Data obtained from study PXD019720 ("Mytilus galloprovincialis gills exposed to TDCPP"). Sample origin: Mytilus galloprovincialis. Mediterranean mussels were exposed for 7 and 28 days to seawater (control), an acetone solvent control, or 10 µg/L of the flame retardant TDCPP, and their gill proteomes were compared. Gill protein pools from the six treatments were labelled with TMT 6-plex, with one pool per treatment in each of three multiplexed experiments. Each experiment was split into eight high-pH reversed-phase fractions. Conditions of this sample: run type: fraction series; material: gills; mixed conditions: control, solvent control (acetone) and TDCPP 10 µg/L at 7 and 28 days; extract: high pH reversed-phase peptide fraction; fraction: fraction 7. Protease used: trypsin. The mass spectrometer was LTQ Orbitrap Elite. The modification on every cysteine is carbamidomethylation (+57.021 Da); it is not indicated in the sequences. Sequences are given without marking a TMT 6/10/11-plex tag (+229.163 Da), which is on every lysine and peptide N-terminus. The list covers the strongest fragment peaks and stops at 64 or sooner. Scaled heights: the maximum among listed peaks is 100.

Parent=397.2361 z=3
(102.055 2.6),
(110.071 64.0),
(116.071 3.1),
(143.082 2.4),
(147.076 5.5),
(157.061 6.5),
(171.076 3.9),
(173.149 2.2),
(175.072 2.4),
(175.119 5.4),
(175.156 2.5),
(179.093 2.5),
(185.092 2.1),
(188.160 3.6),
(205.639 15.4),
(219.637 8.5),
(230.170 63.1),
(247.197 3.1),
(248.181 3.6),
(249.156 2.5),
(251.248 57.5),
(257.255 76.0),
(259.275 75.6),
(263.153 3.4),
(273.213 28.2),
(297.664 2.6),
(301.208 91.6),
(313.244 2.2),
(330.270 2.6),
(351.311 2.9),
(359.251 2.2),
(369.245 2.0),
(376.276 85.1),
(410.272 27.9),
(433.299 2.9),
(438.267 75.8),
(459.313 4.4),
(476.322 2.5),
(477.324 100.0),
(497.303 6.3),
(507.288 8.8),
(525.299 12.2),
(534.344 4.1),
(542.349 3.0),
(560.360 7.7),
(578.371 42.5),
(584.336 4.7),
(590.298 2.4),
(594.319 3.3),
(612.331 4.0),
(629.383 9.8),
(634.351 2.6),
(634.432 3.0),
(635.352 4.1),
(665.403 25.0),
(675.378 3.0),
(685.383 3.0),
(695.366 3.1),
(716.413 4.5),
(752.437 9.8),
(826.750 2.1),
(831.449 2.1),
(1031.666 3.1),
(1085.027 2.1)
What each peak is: {"376.276": "y(1) +K", "477.324": "y(2) +T", "578.371": "y(3) +T", "665.403": "y(4) +S", "752.437": "y(5) +S", "301.208": "b(1) +A", "438.267": "b(2) +H", "219.637": "b(2)^2", "525.299": "b(3) +S", "263.153": "b(3)^2", "612.331": "b(4) +S", "359.251": "y(1)-17", "459.313": "y(2)-18", "560.360": "y(3)-18", "507.288": "b(3)-18", "594.319": "b(4)-18", "297.664": "b(4)-18^2", "695.366": "b(5)-18", "273.213": "a(1)", "410.272": "a(2)", "497.303": "a(3)", "584.336": "a(4)", "147.076": "internal SS-28", "157.061": "internal SS-18", "175.072": "internal SS", "110.071": "imm H", "230.170": "whole tag"}
Interpretation: AHSSTTK
Estimated confidence: 99%
Calculated mass: 1188.6868 Da | Error: -0.3 ppm | Share of listed intensity explained: 68% | Bonds covered: 6 of 6 | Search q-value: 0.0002 | Protein match: Syntaxin-7 (MGAL_10B058403, A0A8B6EA65) | Location: 142-148 | Order taken from the database: none